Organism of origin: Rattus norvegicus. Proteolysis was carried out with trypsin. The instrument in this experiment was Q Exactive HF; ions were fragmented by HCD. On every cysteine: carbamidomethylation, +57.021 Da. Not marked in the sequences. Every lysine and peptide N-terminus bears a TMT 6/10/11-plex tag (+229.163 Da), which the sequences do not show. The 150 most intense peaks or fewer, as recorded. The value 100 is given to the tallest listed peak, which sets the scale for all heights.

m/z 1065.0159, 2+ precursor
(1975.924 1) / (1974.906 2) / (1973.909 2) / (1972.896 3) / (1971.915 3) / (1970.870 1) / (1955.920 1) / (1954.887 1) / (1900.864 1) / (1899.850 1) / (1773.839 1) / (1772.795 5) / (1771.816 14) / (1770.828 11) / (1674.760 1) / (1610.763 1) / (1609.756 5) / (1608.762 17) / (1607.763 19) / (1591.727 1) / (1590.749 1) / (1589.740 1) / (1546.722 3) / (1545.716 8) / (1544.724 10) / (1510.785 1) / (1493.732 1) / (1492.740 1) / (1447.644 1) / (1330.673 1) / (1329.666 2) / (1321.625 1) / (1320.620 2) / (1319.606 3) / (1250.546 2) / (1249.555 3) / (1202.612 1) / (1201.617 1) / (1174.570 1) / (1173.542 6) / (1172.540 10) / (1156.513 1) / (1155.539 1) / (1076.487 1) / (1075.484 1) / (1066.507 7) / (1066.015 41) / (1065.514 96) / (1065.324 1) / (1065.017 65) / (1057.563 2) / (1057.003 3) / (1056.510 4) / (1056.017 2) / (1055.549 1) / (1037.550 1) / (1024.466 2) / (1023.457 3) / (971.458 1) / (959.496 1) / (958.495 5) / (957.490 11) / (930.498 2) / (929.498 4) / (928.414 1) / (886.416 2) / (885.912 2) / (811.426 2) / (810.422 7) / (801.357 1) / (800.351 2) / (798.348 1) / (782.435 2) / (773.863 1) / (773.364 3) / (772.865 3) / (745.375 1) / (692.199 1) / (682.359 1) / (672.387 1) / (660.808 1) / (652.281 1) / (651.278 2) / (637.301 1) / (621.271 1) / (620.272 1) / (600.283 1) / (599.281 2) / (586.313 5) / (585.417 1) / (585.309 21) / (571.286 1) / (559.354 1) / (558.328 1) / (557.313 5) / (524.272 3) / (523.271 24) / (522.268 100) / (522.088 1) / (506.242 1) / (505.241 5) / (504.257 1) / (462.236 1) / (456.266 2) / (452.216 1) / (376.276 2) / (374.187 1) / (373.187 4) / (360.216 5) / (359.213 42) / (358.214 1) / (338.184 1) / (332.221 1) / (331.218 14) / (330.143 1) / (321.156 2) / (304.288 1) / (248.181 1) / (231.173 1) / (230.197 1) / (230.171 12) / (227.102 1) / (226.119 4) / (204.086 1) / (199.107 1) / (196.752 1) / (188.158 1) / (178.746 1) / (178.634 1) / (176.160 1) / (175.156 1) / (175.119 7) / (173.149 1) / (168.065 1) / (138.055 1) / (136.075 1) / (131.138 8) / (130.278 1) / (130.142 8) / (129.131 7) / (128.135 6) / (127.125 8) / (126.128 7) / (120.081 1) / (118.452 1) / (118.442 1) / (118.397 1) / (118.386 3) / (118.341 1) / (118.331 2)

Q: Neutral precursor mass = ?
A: The m/z less the proton mass (1.00728), all multiplied by 2, is 2128.017 Da.

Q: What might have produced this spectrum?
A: {"EPEPQFPFQYDPSYR": 0.99}

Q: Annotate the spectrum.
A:
- F immonium, 120.081
- reporter, 126.128
- reporter, 127.125
- reporter, 128.135
- reporter, 129.131
- reporter, 130.142
- reporter, 131.138
- Y immonium, 136.075
- y1, 175.119
- int. PE-CO, 199.107
- int. PQ, 226.119
- int. PE, 227.102
- whole tag, 230.171
- whole tag M+1, 231.173
- y2-NH3, 321.156
- a1, 331.218
- a1 M+1, 332.221
- y2, 338.184
- b1, 359.213
- b1 M+1, 360.216
- int. PQF, 373.187
- int. PEPQ, 452.216
- b2, 456.266
- y4-H2O, 504.257
- y4-NH3, 505.241
- y4-NH3 M+1, 506.242
- y4, 522.268
- y4 M+1, 523.271
- y4 M+2, 524.272
- a3, 557.313
- b3, 585.309
- b3 M+1, 586.313
- int. PEPQF, 599.281
- int. PEPQF M+1, 600.283
- y5-NH3, 620.272
- y5-NH3 M+1, 621.271
- y5, 637.301
- int. PFQYD, 651.278
- int. PFQYD M+1, 652.281
- b4, 682.359
- y12++, 772.865
- y12++ M+1, 773.364
- y12++ M+2, 773.863
- y6, 800.351
- y6 M+1, 801.357
- b5, 810.422
- b5 M+1, 811.426
- y14++, 885.912
- y14++ M+1, 886.416
- y7, 928.414
- a6, 929.498
- a6 M+1, 930.498
- b6, 957.490
- b6 M+1, 958.495
- b6 M+2, 959.496
- prec-H2O++, 1056.017
- prec-NH3++, 1056.510
- prec-NH3++ M+1, 1057.003
- prec++, 1065.017
- prec++ M+1, 1065.514
- prec++ M+2, 1066.015
- y8, 1075.484
- y8 M+1, 1076.487
- y9, 1172.540
- y9 M+1, 1173.542
- b8, 1201.617
- b8 M+1, 1202.612
- y10, 1319.606
- y10 M+1, 1320.620
- y10 M+2, 1321.625
- b9, 1329.666
- b9 M+1, 1330.673
- b10, 1492.740
- b10 M+1, 1493.732
- y12, 1544.724
- y12 M+1, 1545.716
- y12 M+2, 1546.722
- b11-H2O, 1589.740
- b11-NH3, 1590.749
- b11, 1607.763
- b11 M+1, 1608.762
- b11 M+2, 1609.756
- b11 M+3, 1610.763
- y14, 1770.828
- b13-H2O, 1773.839

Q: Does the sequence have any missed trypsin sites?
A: Zero missed sites.

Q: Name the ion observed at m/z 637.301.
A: m/z 637.301: y5, the last 5 residues (DPSYR), charge 1+.

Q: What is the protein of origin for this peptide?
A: G-protein coupled receptor-associated sorting protein 1 (Gprasp1, Q920R4), residues 1055 to 1069.